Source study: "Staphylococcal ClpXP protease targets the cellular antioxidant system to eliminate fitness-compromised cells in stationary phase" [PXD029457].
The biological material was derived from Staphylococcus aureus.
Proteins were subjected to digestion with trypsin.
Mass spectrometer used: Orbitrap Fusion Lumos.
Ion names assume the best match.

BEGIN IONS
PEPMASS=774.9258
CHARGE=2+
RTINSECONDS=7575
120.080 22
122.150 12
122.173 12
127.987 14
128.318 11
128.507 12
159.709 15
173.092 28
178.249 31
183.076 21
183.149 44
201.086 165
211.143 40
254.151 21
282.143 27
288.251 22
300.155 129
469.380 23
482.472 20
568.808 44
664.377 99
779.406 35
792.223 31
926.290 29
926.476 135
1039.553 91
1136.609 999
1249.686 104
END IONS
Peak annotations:
imm(F): 120.080
a2: 173.092
b2-H2O: 183.076
int LP-CO: 183.149
b2: 201.086
int LP: 211.143
b3-H2O: 282.143
b3: 300.155
y9^2+: 568.808
y5: 664.377
y6: 779.406
y7: 926.476
y8: 1039.553
y9: 1136.609
y10: 1249.686
Proposed peptides:
- EAVLPIFDQIFTR, probability 0.99
Modified residues: none; Formula: C73H113N17O20; Calculated mass: 1547.8348 Da; Error: +1.5 ppm; Cleavages seen: 7 of 12; Precursor neutral mass: 1547.837 Da; Order taken from the database: E1-A2, Q9-R13